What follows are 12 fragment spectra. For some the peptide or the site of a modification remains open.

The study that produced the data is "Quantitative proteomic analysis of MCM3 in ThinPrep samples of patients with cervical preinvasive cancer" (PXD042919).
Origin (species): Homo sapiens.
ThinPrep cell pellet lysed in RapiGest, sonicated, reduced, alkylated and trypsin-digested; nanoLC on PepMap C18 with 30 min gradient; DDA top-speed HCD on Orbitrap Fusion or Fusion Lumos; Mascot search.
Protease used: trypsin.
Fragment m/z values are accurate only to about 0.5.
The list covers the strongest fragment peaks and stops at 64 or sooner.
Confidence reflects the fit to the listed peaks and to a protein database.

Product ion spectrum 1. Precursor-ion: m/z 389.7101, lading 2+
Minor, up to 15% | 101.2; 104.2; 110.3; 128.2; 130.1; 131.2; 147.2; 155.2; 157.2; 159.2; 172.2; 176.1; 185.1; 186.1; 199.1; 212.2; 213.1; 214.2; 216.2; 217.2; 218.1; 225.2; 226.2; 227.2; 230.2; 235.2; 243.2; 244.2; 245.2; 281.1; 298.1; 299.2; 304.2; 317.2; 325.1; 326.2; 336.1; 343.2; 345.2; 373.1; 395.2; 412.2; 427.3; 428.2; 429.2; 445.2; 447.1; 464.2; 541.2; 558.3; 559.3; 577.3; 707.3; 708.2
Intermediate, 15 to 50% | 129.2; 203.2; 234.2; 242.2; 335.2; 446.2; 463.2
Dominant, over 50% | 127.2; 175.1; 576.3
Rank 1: AMIQTSK
Confidence in the match: high
PTMs: none
Calculated mass: 777.4055 Da
Error: +0.2 ppm
Intensity explained: 58%
Backbone bonds with an ion: 6 of 6
Protein's organism: Homo sapiens
Order not fixed by the main ion series: none
Fragment annotation: M immonium 104.2, y1-H2O 129.2, y1 147.2, a2 175.1, b2-H2O 185.1, b2 203.2, y2-H2O 216.2, y2-NH3 217.2, y2 234.2, b3-H2O 298.1, y3-H2O 317.2, y3 335.2, b4-NH3 427.3, y4-H2O 445.2, y4-NH3 446.2, y4-NH3 isotope 447.1, y4 463.2, y4 isotope 464.2, y5-H2O 558.3, y5 576.3, y5 isotope 577.3, y6 707.3, y6 isotope 708.2

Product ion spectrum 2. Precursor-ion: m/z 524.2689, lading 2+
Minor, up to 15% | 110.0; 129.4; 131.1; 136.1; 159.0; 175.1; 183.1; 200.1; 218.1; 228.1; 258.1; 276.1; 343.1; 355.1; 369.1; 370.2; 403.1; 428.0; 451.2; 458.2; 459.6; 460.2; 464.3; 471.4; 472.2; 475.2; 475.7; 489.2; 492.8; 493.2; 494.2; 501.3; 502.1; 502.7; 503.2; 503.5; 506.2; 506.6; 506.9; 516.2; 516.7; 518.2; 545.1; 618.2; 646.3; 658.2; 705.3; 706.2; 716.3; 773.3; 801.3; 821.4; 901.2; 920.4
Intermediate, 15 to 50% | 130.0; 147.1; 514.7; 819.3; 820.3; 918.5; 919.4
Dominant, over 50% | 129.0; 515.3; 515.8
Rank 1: KVDSDLNQ[Deamidated]K
Confidence in the match: fairly high
PTMs: deamidation on Q8
Calculated mass: 1046.5244 Da
Error: -1.1 ppm
Intensity explained: 42%
Backbone bonds with an ion: 8 of 8
Protein's organism: Homo sapiens
Order not fixed by the main ion series: none
Fragment annotation: y1-H2O 129.0, y1 147.1, a2 200.1, b2 228.1, y2-H2O 258.1, y2 276.1, b3 343.1, y8(2+) 460.2, y4 503.2, p-H2O(2+) 515.8, b5 545.1, y5 618.2, b6 658.2, y6 705.3, y7 820.3, y7 isotope 821.4

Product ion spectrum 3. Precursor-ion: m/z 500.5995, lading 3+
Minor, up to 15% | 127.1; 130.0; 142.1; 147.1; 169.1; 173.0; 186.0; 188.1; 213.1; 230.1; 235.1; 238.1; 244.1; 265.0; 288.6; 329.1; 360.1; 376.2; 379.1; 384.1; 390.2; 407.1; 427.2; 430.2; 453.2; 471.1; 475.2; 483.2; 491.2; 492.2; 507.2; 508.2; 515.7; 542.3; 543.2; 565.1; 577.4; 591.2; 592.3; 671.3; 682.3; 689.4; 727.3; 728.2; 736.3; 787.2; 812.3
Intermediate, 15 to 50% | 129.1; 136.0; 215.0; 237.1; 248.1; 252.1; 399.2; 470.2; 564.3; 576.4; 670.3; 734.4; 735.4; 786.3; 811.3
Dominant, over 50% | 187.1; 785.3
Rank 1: NHFAPDELTVKTK
Confidence in the match: high
PTMs: none
Calculated mass: 1498.7780 Da
Error: -0.9 ppm
Intensity explained: 29%
Backbone bonds with an ion: 10 of 12
Protein's organism: Homo sapiens
Order not fixed by the main ion series: N1-H2, P5-D6
Fragment annotation: y1-H2O 129.1, y1 147.1, y2-H2O 230.1, b2-NH3 235.1, y2 248.1, b2 252.1, y3 376.2, b3 399.2, b4 470.2, b4 isotope 471.1, y4 475.2, y9(2+) 515.7, y5 576.4, y5 isotope 577.4, b6 682.3, y6 689.4, b7 811.3, b7 isotope 812.3

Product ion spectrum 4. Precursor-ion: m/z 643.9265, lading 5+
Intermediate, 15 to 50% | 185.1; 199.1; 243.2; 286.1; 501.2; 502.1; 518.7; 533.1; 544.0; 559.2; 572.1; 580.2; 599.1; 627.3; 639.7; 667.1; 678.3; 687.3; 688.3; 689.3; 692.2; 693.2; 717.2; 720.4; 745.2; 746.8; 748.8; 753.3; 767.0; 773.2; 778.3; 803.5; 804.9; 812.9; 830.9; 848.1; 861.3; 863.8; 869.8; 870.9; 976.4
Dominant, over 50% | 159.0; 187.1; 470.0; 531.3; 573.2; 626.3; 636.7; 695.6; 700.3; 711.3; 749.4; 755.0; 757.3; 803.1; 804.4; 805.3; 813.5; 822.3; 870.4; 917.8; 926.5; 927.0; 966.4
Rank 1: RMPCAEDYLSVVLNQLCVLHEKTPVSDR
Confidence in the match: fairly high
PTMs: none
Calculated mass: 3214.5937 Da
Error: +0.7 ppm
Intensity explained: 17%
Backbone bonds with an ion: 8 of 27
Protein's organism: Homo sapiens
Order not fixed by the main ion series: R1-A5, L9-V12, Q15-T23, P24-R28
Fragment annotation: b5 559.2, y5 573.2, b6 688.3, b7 803.1, y14(2+) 812.9, y15(2+) 869.8, y16(2+) 926.5, b8 966.4, y17(2+) or b26(3+) 976.4

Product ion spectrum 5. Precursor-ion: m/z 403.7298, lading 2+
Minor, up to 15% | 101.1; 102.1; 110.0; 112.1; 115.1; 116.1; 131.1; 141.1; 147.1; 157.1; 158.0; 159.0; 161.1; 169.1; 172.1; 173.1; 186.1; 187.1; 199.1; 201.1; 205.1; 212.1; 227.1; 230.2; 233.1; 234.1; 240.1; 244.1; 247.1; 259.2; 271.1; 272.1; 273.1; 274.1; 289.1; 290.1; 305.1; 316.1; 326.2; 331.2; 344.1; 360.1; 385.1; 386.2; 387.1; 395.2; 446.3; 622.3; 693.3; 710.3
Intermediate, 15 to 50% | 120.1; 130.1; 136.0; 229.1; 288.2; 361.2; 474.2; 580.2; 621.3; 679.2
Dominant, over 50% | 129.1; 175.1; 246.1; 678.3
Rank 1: KGFIDGR[Methyl]
Confidence in the match: low
Next best: KGFID[Methyl]GR [very low]
The fragments leave the site open.
Fragment annotation, taking the likeliest candidate: a1 101.1, F immonium 120.1, b2-NH3 169.1, y1-NH3 172.1, b2 186.1, y2-NH3 229.1, y2 246.1, a3 305.1, b3-NH3 316.1, y3-NH3 344.1, y3 361.2, b4 446.3, y4 474.2, y5 621.3, y5 isotope 622.3, y6 678.3, y6 isotope 679.2

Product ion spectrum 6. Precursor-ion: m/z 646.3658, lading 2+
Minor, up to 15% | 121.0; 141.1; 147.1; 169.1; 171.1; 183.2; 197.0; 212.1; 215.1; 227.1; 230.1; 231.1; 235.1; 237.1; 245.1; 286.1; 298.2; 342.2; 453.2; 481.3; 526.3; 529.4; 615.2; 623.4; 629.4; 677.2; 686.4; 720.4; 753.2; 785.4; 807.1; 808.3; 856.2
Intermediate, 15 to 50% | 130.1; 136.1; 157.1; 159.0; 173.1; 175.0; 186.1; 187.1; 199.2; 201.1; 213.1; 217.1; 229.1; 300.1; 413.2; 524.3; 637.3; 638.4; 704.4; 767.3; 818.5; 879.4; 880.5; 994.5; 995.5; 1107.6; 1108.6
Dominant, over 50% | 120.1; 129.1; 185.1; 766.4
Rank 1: LALDIEIATYR[Methyl]
Confidence in the match: very low
Next best: LALDLEIATYR[Methyl] [very low]
I/L variants: identical fragment masses.
Fragment annotation, taking the likeliest candidate: Y immonium 136.1, a2 157.1, y1-H2O 171.1, b2 185.1, b3 298.2, b4 413.2, y3 453.2, y4 524.3, b5 526.3, y6 766.4, y7 879.4, y7 isotope 880.5, y8 994.5, y9 1107.6, y9 isotope 1108.6

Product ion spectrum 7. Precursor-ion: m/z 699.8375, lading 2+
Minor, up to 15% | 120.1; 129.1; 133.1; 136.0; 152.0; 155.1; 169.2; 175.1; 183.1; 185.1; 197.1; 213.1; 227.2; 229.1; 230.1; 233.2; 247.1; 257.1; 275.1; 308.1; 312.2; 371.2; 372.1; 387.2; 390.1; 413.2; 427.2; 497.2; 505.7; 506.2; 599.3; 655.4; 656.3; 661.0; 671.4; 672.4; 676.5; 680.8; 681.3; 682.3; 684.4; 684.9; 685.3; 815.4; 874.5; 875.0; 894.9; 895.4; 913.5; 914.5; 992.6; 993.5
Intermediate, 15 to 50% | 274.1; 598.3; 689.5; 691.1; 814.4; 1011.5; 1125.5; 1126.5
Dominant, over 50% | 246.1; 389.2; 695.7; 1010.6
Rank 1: C[Carbamidomethyl]LDPVDTPNPTR[Methyl]
Confidence in the match: low
Next best: C[Carbamidomethyl]LDPVD[Methyl]TPNPTR [very low]
The fragments leave the site open.
Fragment annotation, taking the likeliest candidate: a1 133.1, a2 246.1, b2-NH3 257.1, b2 274.1, b3-H2O 371.2, y3 387.2, b3 389.2, b3 isotope 390.1, y9(2+) 505.7, y5 598.3, y5 isotope 599.3, y6-H2O 681.3, b6-H2O 682.3, p-H2O(2+) 691.1, y7 814.4, y7 isotope 815.4, y8-H2O 895.4, y8 913.5, y8 isotope 914.5, y9-H2O 992.6, y9-NH3 993.5, y9 1010.6, y9 isotope 1011.5, y10 1125.5, y10 isotope 1126.5

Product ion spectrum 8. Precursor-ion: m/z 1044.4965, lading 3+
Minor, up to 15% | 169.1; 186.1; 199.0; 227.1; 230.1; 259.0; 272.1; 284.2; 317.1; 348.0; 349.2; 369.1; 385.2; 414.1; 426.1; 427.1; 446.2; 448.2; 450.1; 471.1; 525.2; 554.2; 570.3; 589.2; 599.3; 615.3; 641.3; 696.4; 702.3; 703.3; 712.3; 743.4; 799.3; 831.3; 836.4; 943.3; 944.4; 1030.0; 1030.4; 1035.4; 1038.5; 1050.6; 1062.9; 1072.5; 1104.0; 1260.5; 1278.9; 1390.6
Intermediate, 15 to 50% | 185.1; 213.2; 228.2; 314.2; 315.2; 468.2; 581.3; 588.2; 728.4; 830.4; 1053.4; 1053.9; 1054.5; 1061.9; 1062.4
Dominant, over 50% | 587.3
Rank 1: IVTMDSNFVPVNDKYSM[Oxidation]VELQDPNSNR at M+3
Confidence in the match: fairly high
Next best: IVTM[Oxidation]DSNFVPVNDKYSMVELQDPNSNR at M+3 [very low]
The fragments leave the site open.
PTMs: oxidation on M17
Calculated mass: 3127.4591 Da
Intensity explained: 32%
Backbone bonds with an ion: 7 of 26
Protein's organism: Homo sapiens
Order not fixed by the main ion series: I1-V2, M4-V18, P23-R27
Fragment annotation, taking the likeliest candidate: a2 185.1, b2 213.2, b3 314.2, y5 587.3, y5 isotope 588.2, y6 702.3, y7 830.4, y7 isotope 831.3, y8 943.3, y8 isotope 944.4, y9 1072.5

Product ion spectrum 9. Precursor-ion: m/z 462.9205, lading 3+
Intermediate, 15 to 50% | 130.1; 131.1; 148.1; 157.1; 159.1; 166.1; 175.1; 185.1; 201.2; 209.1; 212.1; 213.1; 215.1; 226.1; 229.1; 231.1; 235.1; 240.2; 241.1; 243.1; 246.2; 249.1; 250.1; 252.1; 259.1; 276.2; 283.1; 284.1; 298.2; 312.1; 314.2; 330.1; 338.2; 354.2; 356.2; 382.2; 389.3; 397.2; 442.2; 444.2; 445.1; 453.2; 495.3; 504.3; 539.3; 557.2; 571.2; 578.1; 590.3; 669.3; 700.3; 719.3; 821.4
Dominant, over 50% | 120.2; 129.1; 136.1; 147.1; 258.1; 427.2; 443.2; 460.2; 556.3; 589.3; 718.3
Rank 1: NKLAELEEALQ[Deamidated]K
Confidence in the match: high
PTMs: deamidation on Q11
Calculated mass: 1385.7402 Da
Error: -0.4 ppm
Intensity explained: 40%
Backbone bonds with an ion: 9 of 11
Protein's organism: Homo sapiens
Order not fixed by the main ion series: N1-K2, E5-L6
Fragment annotation: y1-H2O 129.1, y1 147.1, a2 215.1, b2-NH3 226.1, b2 243.1, y2-H2O 258.1, y2 276.2, b3-H2O 338.2, b3 356.2, y3 389.3, b4 427.2, y4-H2O 442.2, y4 460.2, b5-NH3 539.3, b5 or b10(2+) 556.3, y5 589.3, y5 isotope 590.3, b6 669.3, y6 718.3, y6 isotope 719.3

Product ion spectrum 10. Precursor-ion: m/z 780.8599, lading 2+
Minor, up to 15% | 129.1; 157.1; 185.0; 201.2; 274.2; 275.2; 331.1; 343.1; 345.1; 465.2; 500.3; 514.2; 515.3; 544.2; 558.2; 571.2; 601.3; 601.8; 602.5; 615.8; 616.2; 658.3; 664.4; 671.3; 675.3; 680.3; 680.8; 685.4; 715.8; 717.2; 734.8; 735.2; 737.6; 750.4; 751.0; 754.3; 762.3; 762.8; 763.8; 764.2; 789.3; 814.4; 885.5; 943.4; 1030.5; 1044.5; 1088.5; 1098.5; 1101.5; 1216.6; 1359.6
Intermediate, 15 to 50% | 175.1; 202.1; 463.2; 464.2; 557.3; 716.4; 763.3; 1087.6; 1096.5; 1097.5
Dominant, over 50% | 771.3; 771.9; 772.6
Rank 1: SNEE[Methyl]GSEEKGPEVR
Confidence in the match: low
Next best: SNE[Methyl]EGSEEKGPEVR [very low]
The fragments leave the site open.
Protein's organism: Homo sapiens
Fragment annotation, taking the likeliest candidate: y1-H2O 157.1, y1 175.1, b2-NH3 185.0, b2 202.1, y2 274.2, b3 331.1, y8-H2O(2+) 463.2, y4 500.3, b5-NH3 514.2, y10(2+) 544.2, y5 557.3, y5 isotope 558.2, b6-NH3 601.3, y11(2+) 615.8, y12-H2O(2+) 671.3, y12(2+) 680.3, y6 685.4, y13(2+) 737.6, p-H2O(2+) 771.9, y7 814.4, y8 943.4, y9 1030.5, b10-NH3 1044.5, y10 1087.6, y10 isotope 1088.5, y12 1359.6

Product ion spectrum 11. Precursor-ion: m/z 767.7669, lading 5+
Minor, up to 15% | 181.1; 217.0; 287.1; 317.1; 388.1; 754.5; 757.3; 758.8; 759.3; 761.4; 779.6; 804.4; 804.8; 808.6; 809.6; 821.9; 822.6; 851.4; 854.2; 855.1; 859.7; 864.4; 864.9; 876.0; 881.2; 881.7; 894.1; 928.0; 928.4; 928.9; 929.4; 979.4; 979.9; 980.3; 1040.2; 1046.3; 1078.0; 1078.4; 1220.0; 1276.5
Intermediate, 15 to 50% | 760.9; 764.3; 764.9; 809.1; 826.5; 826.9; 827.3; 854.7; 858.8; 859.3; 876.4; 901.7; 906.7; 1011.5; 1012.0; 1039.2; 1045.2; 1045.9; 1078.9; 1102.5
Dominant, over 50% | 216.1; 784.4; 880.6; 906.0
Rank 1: SQTSQAVTGGHTQIQ[Deamidated]AGSHTETVEQDRSQTVSHGGAR
Confidence in the match: very low
Next best: SQTSQ[Deamidated]AVTGGHTQIQAGSHTETVEQDRSQTVSHGGAR [very low]; SQTSQAVTGGHTQIQAGSHTETVEQDRSQ[Deamidated]TVSHGGAR [very low]; SQTSQAVTGGHTQIQAGSHTETVEQ[Deamidated]DRSQTVSHGGAR [very low]
The fragments leave the site open.
Fragment annotation, taking the likeliest candidate: b2 216.1, b3 317.1, y8 784.4, b17(2+) 827.3, y24(3+) 851.4, y16(2+) 864.9, y26(3+) 928.0, y18(2+) 979.4, y30(3+) 1045.2, y31(3+) 1078.4, y23(2+) 1220.0, y24(2+) 1276.5

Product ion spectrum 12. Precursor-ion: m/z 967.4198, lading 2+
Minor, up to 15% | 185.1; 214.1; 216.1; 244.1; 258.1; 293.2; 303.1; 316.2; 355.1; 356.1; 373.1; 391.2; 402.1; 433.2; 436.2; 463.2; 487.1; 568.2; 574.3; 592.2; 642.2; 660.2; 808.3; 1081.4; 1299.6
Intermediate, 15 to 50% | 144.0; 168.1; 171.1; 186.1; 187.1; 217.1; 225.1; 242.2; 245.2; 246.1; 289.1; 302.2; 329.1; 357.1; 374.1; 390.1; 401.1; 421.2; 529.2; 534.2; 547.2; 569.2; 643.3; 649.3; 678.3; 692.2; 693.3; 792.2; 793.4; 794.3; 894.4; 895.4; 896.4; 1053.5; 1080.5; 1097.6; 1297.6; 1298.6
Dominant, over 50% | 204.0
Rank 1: LQSSSASYGGGFGGGSC[Carbamidomethyl]QLGG
Confidence in the match: fairly high
PTMs: carbamidomethylation on C17
Calculated mass: 1932.8272 Da
Error: -1.1 ppm
Intensity explained: 22%
Backbone bonds with an ion: 9 of 20
Protein's organism: Homo sapiens
Order not fixed by the main ion series: L1-Q2, S4-A6, S7-G9, G10-F12, G15-S16, L19-G21
Fragment annotation: a2 214.1, b2-NH3 225.1, b2 242.2, y3 246.1, b3 329.1, y4-H2O 356.1, y4-NH3 357.1, y4 374.1, y5 534.2, b6 574.3, b7-H2O 643.3, y7-H2O 660.2, y7 678.3, y9 792.2, y12 1053.5